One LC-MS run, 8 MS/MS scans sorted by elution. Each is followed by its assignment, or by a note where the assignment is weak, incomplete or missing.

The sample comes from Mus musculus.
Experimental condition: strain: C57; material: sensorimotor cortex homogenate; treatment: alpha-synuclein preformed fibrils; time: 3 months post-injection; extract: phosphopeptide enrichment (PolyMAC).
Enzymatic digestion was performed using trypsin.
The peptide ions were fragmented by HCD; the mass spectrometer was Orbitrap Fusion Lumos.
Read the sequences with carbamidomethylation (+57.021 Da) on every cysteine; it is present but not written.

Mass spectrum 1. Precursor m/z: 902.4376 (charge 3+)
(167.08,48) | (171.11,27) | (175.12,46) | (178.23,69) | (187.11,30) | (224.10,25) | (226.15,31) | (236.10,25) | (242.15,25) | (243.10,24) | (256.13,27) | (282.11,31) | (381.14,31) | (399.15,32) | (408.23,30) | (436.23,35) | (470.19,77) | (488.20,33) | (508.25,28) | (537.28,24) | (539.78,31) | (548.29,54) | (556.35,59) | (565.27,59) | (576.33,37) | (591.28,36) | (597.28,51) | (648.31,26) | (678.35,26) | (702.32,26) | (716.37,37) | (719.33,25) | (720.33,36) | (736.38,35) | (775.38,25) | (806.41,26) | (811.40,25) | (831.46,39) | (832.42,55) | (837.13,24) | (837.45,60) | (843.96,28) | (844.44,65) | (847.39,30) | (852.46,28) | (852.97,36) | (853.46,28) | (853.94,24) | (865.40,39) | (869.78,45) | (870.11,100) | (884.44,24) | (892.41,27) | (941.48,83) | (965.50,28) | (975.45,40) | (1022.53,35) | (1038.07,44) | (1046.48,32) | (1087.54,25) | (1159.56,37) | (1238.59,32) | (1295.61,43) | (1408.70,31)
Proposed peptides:
- VAAGHELQPLAIVDQRPSS[Phospho]RASS[Phospho]R 0.20
- VAAGHELQPLAIVDQRPS[Phospho]SRASS[Phospho]R 0.20
- VAAGHELQPLAIVDQRPSSRAS[Phospho]S[Phospho]R 0.15
- VAAGHELQPLAIVDQRPS[Phospho]S[Phospho]RASSR 0.15
These differ only in where the modification sits.
Fragment ions (first sequence):
(167.08,48) (?) | (171.11,27) (b2) | (175.12,46) (y1) | (178.23,69) (?) | (187.11,30) (?) | (224.10,25) (?) | (226.15,31) (?) | (236.10,25) (?) | (242.15,25) (b3) | (243.10,24) (?) | (256.13,27) (?) | (282.11,31) (?) | (381.14,31) (?) | (399.15,32) (?) | (408.23,30) (a5) | (436.23,35) (b5) | (470.19,77) (?) | (488.20,33) (?) | (508.25,28) (?) | (537.28,24) (a6) | (539.78,31) (?) | (548.29,54) (?) | (556.35,59) (?) | (565.27,59) (b6) | (576.33,37) (?) | (591.28,36) (?) | (597.28,51) (y10-H3PO4++) | (648.31,26) (?) | (678.35,26) (b7) | (702.32,26) (?) | (716.37,37) (?) | (719.33,25) (?) | (720.33,36) (?) | (736.38,35) (?) | (775.38,25) (?) | (806.41,26) (b8) | (811.40,25) (?) | (831.46,39) (?) | (832.42,55) (?) | (837.13,24) (?) | (837.45,60) (?) | (843.96,28) (?) | (844.44,65) (?) | (847.39,30) (?) | (852.46,28) (?) | (852.97,36) (?) | (853.46,28) (?) | (853.94,24) (?) | (865.40,39) (?) | (869.78,45) (prec-H3PO4+++) | (870.11,100) (prec-H3PO4+++ 13C) | (884.44,24) (?) | (892.41,27) (?) | (941.48,83) (?) | (965.50,28) (y17-H3PO4++) | (975.45,40) (?) | (1022.53,35) (?) | (1038.07,44) (?) | (1046.48,32) (?) | (1087.54,25) (?) | (1159.56,37) (?) | (1238.59,32) (?) | (1295.61,43) (?) | (1408.70,31) (?)

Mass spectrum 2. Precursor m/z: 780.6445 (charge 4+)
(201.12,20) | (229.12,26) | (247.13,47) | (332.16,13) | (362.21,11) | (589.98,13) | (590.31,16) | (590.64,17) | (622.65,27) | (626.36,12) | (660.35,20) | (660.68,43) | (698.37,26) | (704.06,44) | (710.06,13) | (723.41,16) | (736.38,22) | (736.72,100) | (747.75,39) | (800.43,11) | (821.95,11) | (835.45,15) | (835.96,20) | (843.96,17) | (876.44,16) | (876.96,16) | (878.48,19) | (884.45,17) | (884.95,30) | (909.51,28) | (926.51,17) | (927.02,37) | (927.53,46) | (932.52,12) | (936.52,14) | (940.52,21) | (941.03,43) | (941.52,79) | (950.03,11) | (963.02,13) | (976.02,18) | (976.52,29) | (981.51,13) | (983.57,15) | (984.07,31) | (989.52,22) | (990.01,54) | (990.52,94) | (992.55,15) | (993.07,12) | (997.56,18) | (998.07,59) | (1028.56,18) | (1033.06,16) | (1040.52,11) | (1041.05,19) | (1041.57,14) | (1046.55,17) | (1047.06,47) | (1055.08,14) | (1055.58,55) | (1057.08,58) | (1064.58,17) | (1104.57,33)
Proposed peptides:
- SMIILQDS[Phospho]APEVGDVPRPAPAATPPERPK 0.40
- S[Phospho]MIILQDSAPEVGDVPRPAPAATPPERPK 0.20
These differ only in where the modification sits.
Fragment ions (first sequence):
(201.12,20) (?) | (229.12,26) (?) | (247.13,47) (?) | (332.16,13) (b3) | (362.21,11) (y6++) | (589.98,13) (?) | (590.31,16) (?) | (590.64,17) (?) | (622.65,27) (?) | (626.36,12) (y5) | (660.35,20) (?) | (660.68,43) (?) | (698.37,26) (?) | (704.06,44) (?) | (710.06,13) (?) | (723.41,16) (y6) | (736.38,22) (?) | (736.72,100) (?) | (747.75,39) (?) | (800.43,11) (?) | (821.95,11) (?) | (835.45,15) (?) | (835.96,20) (?) | (843.96,17) (?) | (876.44,16) (?) | (876.96,16) (?) | (878.48,19) (y17++) | (884.45,17) (?) | (884.95,30) (?) | (909.51,28) (?) | (926.51,17) (?) | (927.02,37) (?) | (927.53,46) (?) | (932.52,12) (?) | (936.52,14) (?) | (940.52,21) (?) | (941.03,43) (?) | (941.52,79) (?) | (950.03,11) (?) | (963.02,13) (?) | (976.02,18) (?) | (976.52,29) (?) | (981.51,13) (?) | (983.57,15) (?) | (984.07,31) (?) | (989.52,22) (?) | (990.01,54) (?) | (990.52,94) (?) | (992.55,15) (?) | (993.07,12) (?) | (997.56,18) (?) | (998.07,59) (?) | (1028.56,18) (?) | (1033.06,16) (?) | (1040.52,11) (prec+++) | (1041.05,19) (?) | (1041.57,14) (?) | (1046.55,17) (y10-NH3) | (1047.06,47) (?) | (1055.08,14) (?) | (1055.58,55) (?) | (1057.08,58) (?) | (1064.58,17) (?) | (1104.57,33) (?)

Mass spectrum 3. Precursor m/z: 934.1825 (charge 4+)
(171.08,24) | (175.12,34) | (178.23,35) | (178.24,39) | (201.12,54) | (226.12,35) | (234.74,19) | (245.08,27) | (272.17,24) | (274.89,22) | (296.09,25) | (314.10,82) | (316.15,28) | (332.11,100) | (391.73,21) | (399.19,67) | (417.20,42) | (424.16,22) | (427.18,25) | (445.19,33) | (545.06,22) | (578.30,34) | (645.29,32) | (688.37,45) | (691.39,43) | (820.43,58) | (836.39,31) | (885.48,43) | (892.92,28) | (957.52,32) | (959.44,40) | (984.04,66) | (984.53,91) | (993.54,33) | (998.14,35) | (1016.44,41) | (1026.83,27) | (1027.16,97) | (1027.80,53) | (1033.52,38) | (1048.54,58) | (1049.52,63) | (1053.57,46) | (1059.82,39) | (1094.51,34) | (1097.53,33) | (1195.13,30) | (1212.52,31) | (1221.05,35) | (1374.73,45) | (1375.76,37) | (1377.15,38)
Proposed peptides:
- ESDILSDEDEDFHHPLKQGS[Phospho]PTKDIEIQFQR 0.85
Fragment ions:
(171.08,24) (?) | (175.12,34) (y1) | (178.23,35) (?) | (178.24,39) (?) | (201.12,54) (?) | (226.12,35) (?) | (234.74,19) (?) | (245.08,27) (?) | (272.17,24) (?) | (274.89,22) (?) | (296.09,25) (?) | (314.10,82) (b3-H2O) | (316.15,28) (int SDI) | (332.11,100) (b3) | (391.73,21) (?) | (399.19,67) (?) | (417.20,42) (a4) | (424.16,22) (?) | (427.18,25) (b4-H2O) | (445.19,33) (b4) | (545.06,22) (?) | (578.30,34) (y4) | (645.29,32) (?) | (688.37,45) (?) | (691.39,43) (y5) | (820.43,58) (y6) | (836.39,31) (?) | (885.48,43) (?) | (892.92,28) (?) | (957.52,32) (?) | (959.44,40) (?) | (984.04,66) (y17-H3PO4++) | (984.53,91) (?) | (993.54,33) (?) | (998.14,35) (?) | (1016.44,41) (?) | (1026.83,27) (?) | (1027.16,97) (?) | (1027.80,53) (?) | (1033.52,38) (?) | (1048.54,58) (y8) | (1049.52,63) (?) | (1053.57,46) (?) | (1059.82,39) (?) | (1094.51,34) (?) | (1097.53,33) (?) | (1195.13,30) (?) | (1212.52,31) (?) | (1221.05,35) (?) | (1374.73,45) (y11) | (1375.76,37) (?) | (1377.15,38) (?)

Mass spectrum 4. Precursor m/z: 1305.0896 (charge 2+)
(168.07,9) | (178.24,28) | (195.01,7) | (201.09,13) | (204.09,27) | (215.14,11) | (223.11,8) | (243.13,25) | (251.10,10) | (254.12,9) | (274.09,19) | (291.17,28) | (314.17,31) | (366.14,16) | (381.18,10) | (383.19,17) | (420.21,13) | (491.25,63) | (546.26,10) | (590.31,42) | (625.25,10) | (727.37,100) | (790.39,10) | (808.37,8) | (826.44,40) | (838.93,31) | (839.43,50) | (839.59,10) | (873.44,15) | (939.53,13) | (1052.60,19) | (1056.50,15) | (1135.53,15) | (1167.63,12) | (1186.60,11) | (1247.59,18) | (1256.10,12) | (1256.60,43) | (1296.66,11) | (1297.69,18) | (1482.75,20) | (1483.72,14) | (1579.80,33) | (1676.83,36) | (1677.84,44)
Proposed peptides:
- LEASYSDS[Phospho]PPGEEDLLVHVAEGSK 0.95
Fragment ions:
(168.07,9) (?) | (178.24,28) (?) | (195.01,7) (?) | (201.09,13) (int EA) | (204.09,27) (?) | (215.14,11) (a2) | (223.11,8) (int SY-CO) | (243.13,25) (b2) | (251.10,10) (int SY) | (254.12,9) (?) | (274.09,19) (?) | (291.17,28) (y3) | (314.17,31) (b3) | (366.14,16) (?) | (381.18,10) (int PPGE) | (383.19,17) (b4-H2O) | (420.21,13) (y4) | (491.25,63) (y5) | (546.26,10) (b5-H2O) | (590.31,42) (y6) | (625.25,10) (?) | (727.37,100) (y7) | (790.39,10) (?) | (808.37,8) (?) | (826.44,40) (y8) | (838.93,31) (y16++) | (839.43,50) (y16++ 13C) | (839.59,10) (?) | (873.44,15) (y17-H3PO4++) | (939.53,13) (y9) | (1052.60,19) (?) | (1056.50,15) (?) | (1135.53,15) (?) | (1167.63,12) (y11) | (1186.60,11) (?) | (1247.59,18) (?) | (1256.10,12) (prec-H3PO4++) | (1256.60,43) (?) | (1296.66,11) (?) | (1297.69,18) (?) | (1482.75,20) (y14) | (1483.72,14) (?) | (1579.80,33) (y15) | (1676.83,36) (?) | (1677.84,44) (?)

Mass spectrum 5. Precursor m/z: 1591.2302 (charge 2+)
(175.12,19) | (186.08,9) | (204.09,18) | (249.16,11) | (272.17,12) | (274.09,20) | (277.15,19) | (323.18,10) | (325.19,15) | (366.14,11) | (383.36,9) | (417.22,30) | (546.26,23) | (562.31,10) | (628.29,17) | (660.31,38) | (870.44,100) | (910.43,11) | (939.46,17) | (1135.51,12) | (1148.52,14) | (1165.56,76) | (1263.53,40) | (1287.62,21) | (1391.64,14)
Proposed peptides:
- YIFSPGGLSESPGQLEQQPES[Phospho]PLNENQR 0.90
Fragment ions:
(175.12,19) (y1) | (186.08,9) (?) | (204.09,18) (?) | (249.16,11) (a2) | (272.17,12) (?) | (274.09,20) (?) | (277.15,19) (b2) | (323.18,10) (?) | (325.19,15) (int PLN) | (366.14,11) (?) | (383.36,9) (?) | (417.22,30) (y3) | (546.26,23) (y4) | (562.31,10) (?) | (628.29,17) (?) | (660.31,38) (y5) | (870.44,100) (y7) | (910.43,11) (?) | (939.46,17) (y8-H3PO4) | (1135.51,12) (?) | (1148.52,14) (?) | (1165.56,76) (y10-H3PO4) | (1263.53,40) (y10) | (1287.62,21) (?) | (1391.64,14) (?)

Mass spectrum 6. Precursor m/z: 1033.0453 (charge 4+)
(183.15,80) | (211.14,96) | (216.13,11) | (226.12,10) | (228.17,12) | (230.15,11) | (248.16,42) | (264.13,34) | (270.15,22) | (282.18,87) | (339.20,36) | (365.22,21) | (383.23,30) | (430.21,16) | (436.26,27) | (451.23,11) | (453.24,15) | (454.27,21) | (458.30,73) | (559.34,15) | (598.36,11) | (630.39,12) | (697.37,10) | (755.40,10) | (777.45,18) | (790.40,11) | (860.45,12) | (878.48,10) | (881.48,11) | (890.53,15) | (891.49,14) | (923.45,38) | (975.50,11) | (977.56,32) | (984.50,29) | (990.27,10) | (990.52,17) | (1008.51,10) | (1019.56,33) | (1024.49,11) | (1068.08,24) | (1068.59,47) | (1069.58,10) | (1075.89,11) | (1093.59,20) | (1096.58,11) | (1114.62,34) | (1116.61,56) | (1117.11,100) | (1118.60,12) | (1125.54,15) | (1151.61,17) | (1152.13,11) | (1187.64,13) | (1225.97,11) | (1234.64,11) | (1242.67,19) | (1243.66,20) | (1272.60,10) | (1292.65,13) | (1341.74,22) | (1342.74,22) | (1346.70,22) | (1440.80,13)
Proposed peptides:
- TAPLAPLQNGPSLASKPSS[Phospho]PPPPQQFVVQHSLFATPITK 0.40
- TAPLAPLQNGPSLAS[Phospho]KPSSPPPPQQFVVQHSLFATPITK 0.20
- TAPLAPLQNGPS[Phospho]LASKPSSPPPPQQFVVQHSLFATPITK 0.15
- TAPLAPLQNGPSLASKPS[Phospho]SPPPPQQFVVQHSLFATPITK 0.10
These differ only in where the modification sits.
Fragment ions (first sequence):
(183.15,80) (?) | (211.14,96) (?) | (216.13,11) (?) | (226.12,10) (?) | (228.17,12) (?) | (230.15,11) (y2-H2O) | (248.16,42) (y2) | (264.13,34) (?) | (270.15,22) (b3) | (282.18,87) (int APL) | (339.20,36) (int PLQ) | (365.22,21) (b4-H2O) | (383.23,30) (b4) | (430.21,16) (?) | (436.26,27) (b5-H2O) | (451.23,11) (int PPQQ) | (453.24,15) (int PLQN) | (454.27,21) (b5) | (458.30,73) (y4) | (559.34,15) (y5) | (598.36,11) (?) | (630.39,12) (y6) | (697.37,10) (int PPQQFV) | (755.40,10) (?) | (777.45,18) (y7) | (790.40,11) (?) | (860.45,12) (?) | (878.48,10) (?) | (881.48,11) (?) | (890.53,15) (y8) | (891.49,14) (?) | (923.45,38) (?) | (975.50,11) (?) | (977.56,32) (y9) | (984.50,29) (?) | (990.27,10) (?) | (990.52,17) (?) | (1008.51,10) (?) | (1019.56,33) (y18++) | (1024.49,11) (?) | (1068.08,24) (y19++) | (1068.59,47) (y19++ 13C) | (1069.58,10) (?) | (1075.89,11) (?) | (1093.59,20) (?) | (1096.58,11) (?) | (1114.62,34) (y10) | (1116.61,56) (y20++) | (1117.11,100) (y20++ 13C) | (1118.60,12) (?) | (1125.54,15) (?) | (1151.61,17) (?) | (1152.13,11) (?) | (1187.64,13) (?) | (1225.97,11) (y34+++) | (1234.64,11) (?) | (1242.67,19) (y11) | (1243.66,20) (b13-NH3) | (1272.60,10) (?) | (1292.65,13) (?) | (1341.74,22) (y12) | (1342.74,22) (y12 13C) | (1346.70,22) (?) | (1440.80,13) (y13)

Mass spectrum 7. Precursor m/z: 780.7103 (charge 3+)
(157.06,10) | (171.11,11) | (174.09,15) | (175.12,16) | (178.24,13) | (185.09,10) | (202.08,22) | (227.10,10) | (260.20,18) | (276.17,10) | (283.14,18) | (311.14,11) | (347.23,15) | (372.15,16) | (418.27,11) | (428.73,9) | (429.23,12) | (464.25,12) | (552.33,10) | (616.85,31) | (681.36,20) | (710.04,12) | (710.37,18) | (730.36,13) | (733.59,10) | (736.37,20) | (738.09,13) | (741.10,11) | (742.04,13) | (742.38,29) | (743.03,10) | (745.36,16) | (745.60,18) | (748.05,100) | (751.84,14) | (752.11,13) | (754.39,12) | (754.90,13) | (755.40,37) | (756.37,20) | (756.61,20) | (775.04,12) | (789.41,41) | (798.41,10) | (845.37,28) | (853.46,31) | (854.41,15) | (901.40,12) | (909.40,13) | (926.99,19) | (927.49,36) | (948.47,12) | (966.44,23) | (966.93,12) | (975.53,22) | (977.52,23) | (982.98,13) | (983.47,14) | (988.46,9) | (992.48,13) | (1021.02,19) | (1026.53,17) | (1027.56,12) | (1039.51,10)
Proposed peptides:
- NSSTFKS[Phospho]FEERVETTVASLK 0.98
Fragment ions:
(157.06,10) (?) | (171.11,11) (?) | (174.09,15) (a2) | (175.12,16) (?) | (178.24,13) (?) | (185.09,10) (?) | (202.08,22) (b2) | (227.10,10) (?) | (260.20,18) (y2) | (276.17,10) (?) | (283.14,18) (?) | (311.14,11) (?) | (347.23,15) (y3) | (372.15,16) (b4-H2O) | (418.27,11) (y4) | (428.73,9) (?) | (429.23,12) (?) | (464.25,12) (int STFK) | (552.33,10) (y10++) | (616.85,31) (y11++) | (681.36,20) (y12++) | (710.04,12) (?) | (710.37,18) (?) | (730.36,13) (?) | (733.59,10) (?) | (736.37,20) (?) | (738.09,13) (?) | (741.10,11) (?) | (742.04,13) (?) | (742.38,29) (?) | (743.03,10) (?) | (745.36,16) (?) | (745.60,18) (?) | (748.05,100) (prec-H3PO4+++) | (751.84,14) (?) | (752.11,13) (?) | (754.39,12) (?) | (754.90,13) (y13++) | (755.40,37) (?) | (756.37,20) (?) | (756.61,20) (?) | (775.04,12) (prec-NH3+++) | (789.41,41) (y14-H3PO4++) | (798.41,10) (?) | (845.37,28) (?) | (853.46,31) (y15-H3PO4++) | (854.41,15) (?) | (901.40,12) (?) | (909.40,13) (?) | (926.99,19) (y16-H3PO4++) | (927.49,36) (y16-H3PO4++ 13C) | (948.47,12) (b17-H3PO4++) | (966.44,23) (?) | (966.93,12) (?) | (975.53,22) (?) | (977.52,23) (y17-H3PO4++) | (982.98,13) (?) | (983.47,14) (?) | (988.46,9) (?) | (992.48,13) (?) | (1021.02,19) (y18-H3PO4++) | (1026.53,17) (y17++) | (1027.56,12) (?) | (1039.51,10) (?)

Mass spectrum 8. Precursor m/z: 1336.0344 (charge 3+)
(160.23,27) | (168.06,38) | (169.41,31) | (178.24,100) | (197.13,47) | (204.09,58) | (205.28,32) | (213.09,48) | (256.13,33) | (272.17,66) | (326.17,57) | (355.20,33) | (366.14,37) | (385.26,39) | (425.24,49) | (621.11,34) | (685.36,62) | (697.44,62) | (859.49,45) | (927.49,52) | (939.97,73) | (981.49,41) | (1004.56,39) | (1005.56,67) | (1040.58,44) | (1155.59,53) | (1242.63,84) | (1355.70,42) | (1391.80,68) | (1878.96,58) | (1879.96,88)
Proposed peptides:
- SAPVLIHTSKPFLPDIVLTPLS[Phospho]DELSDIDDAQILPR 0.80
- SAPVLIHTSKPFLPDIVLT[Phospho]PLSDELSDIDDAQILPR 0.10
These differ only in where the modification sits.
Fragment ions (first sequence):
(160.23,27) (?) | (168.06,38) (?) | (169.41,31) (?) | (178.24,100) (?) | (197.13,47) (int PV) | (204.09,58) (?) | (205.28,32) (?) | (213.09,48) (int PD) | (256.13,33) (b3) | (272.17,66) (y2) | (326.17,57) (int LPD) | (355.20,33) (b4) | (366.14,37) (?) | (385.26,39) (y3) | (425.24,49) (int PDIV) | (621.11,34) (?) | (685.36,62) (?) | (697.44,62) (y6) | (859.49,45) (?) | (927.49,52) (y8) | (939.97,73) (y17-H3PO4++) | (981.49,41) (?) | (1004.56,39) (?) | (1005.56,67) (?) | (1040.58,44) (y9) | (1155.59,53) (y10) | (1242.63,84) (y11) | (1355.70,42) (y12) | (1391.80,68) (b13) | (1878.96,58) (y17-H3PO4) | (1879.96,88) (y17-H3PO4 13C)